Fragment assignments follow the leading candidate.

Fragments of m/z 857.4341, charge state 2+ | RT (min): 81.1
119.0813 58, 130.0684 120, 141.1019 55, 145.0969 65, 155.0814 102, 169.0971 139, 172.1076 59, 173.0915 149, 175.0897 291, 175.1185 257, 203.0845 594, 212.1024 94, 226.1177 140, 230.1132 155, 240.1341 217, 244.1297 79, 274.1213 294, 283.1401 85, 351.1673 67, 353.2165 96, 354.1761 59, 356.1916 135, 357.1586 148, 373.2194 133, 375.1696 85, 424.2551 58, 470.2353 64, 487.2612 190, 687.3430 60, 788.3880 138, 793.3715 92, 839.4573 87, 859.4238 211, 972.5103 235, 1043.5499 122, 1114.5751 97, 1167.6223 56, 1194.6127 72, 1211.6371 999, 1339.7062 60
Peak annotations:
int. PA-CO 141.1019
int. AT-CO 145.0969
int. AT-H2O 155.0814
int. PA 169.0971
int. AT 173.0915
a2 175.0897
y1 175.1185
b2 203.0845
int. NP 212.1024
int. QP 226.1177
int. TQ 230.1132
int. PAA 240.1341
int. AAT 244.1297
b3 274.1213
int. PAAL 353.2165
y3-NH3 356.1916
b4-H2O 357.1586
y3 373.2194
b4 375.1696
int. PAALA 424.2551
y4-NH3 470.2353
y4 487.2612
y6 687.3430
y7 788.3880
y8 859.4238
y9 972.5103
y10 1043.5499
y11 1114.5751
y12-NH3 1194.6127
y12 1211.6371
y13 1339.7062
Candidates:
  MAATQPAALATAENPTR (99%)
Elemental formula: C71H120N22O25S; Calculated mass: 1712.8516 Da; Precursor error: +1.2 ppm; Explained intensity: 89%; Cleavages seen: 13 of 16; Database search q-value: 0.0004; Protein: Uncharacterized protein (CHLRE_11g469000v5, A8JC52); Location: 179-195; Taxon: Chlamydomonas reinhardtii

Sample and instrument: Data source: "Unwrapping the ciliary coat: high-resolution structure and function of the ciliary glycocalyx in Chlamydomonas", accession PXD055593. Organism of origin: Chlamydomonas reinhardtii. Sample conditions: strain: M32; genotype: wild type; material: isolated cilia. Digested with trypsin. Fragment spectra were generated by HCD and measured on Q Exactive HF.